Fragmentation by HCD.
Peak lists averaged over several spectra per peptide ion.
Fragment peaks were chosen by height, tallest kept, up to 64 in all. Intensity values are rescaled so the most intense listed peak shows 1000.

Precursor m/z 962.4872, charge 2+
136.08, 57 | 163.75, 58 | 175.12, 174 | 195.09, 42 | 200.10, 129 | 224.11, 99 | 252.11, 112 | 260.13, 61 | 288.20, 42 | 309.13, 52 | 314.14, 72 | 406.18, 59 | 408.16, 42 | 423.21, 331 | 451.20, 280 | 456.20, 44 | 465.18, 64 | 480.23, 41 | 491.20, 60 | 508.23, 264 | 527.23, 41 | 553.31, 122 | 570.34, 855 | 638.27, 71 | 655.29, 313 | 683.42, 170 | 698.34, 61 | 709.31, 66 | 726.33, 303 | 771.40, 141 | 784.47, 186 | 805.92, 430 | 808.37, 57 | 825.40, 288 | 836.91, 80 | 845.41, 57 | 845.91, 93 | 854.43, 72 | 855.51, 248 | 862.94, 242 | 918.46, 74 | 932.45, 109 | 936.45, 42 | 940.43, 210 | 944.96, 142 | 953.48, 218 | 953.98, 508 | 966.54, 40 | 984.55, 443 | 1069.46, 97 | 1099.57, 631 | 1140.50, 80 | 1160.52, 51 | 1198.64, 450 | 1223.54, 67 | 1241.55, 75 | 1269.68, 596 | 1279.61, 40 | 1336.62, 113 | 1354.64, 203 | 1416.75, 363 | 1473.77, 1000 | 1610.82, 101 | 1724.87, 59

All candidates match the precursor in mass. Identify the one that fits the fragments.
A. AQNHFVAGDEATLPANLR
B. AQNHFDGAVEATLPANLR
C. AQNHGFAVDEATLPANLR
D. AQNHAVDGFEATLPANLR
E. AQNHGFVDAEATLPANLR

Pick C, AQNHGFAVDEATLPANLR. Per candidate, the matched b and y ions number 23 for A, 21 for B, 28 for C, 21 for D and 25 for E.

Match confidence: confident, 99%
Marked peaks: y14 (1473.77) | y5 (570.34) | y10 (1099.57) | y12 (1269.68) | prec-NH3²⁺ (953.98) | y11 (1198.64) | y9 (984.55) | y15²⁺ (805.92) | y13 (1416.75) | a4 (423.21) | b6 (655.29) | b7 (726.33) | b8 (825.40) | b4 (451.20) | b5 (508.23) | y8 (855.51) | y16²⁺ (862.94) | prec-H2O²⁺ (953.48) | b9 (940.43) | b13 (1354.64) | y7 (784.47) | y1 (175.12) | y6 (683.42) | b2 (200.10) | y5-NH3 (553.31) | b13-H2O (1336.62) | int NH (252.11) | y15 (1610.82) | int NH-CO (224.11) | b10 (1069.46) | b11 (1140.50) | b12 (1241.55) | y17-NH3²⁺ (918.46) | b3 (314.14) | y16-NH3²⁺ (854.43) | b6-NH3 (638.27) | b12-H2O (1223.54) | b7-NH3 (709.31) | a7 (698.34) | b5-NH3 (491.20) | y16 (1724.87) | b8-NH3 (808.37) | int NHG (309.13) | int NHGF (456.20) | int HG (195.09) | y2 (288.20) | a5 (480.23) | y9-H2O (966.54)